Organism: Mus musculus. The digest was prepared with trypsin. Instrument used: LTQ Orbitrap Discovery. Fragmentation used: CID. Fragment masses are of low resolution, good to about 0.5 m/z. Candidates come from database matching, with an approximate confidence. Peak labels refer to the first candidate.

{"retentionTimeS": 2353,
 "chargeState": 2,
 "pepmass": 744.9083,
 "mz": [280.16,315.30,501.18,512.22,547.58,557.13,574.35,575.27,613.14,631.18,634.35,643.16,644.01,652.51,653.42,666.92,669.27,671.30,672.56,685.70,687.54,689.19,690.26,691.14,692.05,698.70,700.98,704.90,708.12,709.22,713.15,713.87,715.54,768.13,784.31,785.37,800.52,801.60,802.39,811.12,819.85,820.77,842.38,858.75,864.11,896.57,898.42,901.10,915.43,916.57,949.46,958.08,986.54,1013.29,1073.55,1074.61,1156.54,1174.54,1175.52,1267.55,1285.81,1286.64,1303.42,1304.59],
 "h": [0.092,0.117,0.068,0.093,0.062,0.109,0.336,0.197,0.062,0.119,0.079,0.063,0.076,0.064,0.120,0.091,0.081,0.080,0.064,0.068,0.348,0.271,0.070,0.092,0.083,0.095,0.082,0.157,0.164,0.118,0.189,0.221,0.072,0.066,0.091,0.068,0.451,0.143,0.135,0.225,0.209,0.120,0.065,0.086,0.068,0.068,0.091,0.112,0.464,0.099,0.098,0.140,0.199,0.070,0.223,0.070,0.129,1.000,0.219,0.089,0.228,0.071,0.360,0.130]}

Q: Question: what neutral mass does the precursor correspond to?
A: With 1.00728 as the proton mass, (m/z − 1.00728) × 2 = 1487.802 Da.

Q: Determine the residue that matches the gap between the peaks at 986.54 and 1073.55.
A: Gap of 87.01 observed, consistent with residue mass 87.03 for serine (S).

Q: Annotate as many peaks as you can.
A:
- 687.54: y6+
- 800.52: y7+ +I
- 986.54: y9+ +AD
- 1073.55: y10+ +S
- 1174.54: y11+ +T
- 1303.42: y12+ +E
- 652.51: y12++
- 315.30: b2+ +(+57.02)-KE
- 689.19: b6+
- 1156.54: y11-H2O+
- 557.13: b5-NH3+
- 671.30: b6-H2O+
- 784.31: b7-H2O+
- 574.35: y5+ or b5+
- 898.42: b8-NH3+ or y8-NH3+
- 915.43: y8+ or b8+
- 690.26: b6+ isotope
- 801.60: y7+ isotope
- 1074.61: y10+ isotope
- 1175.52: y11+ isotope
- 1304.59: y12+ isotope

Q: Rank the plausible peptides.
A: (+57.02)-KETSADILTQIGR
P(correct): 85%
Alternatives: something else (confidence 15%)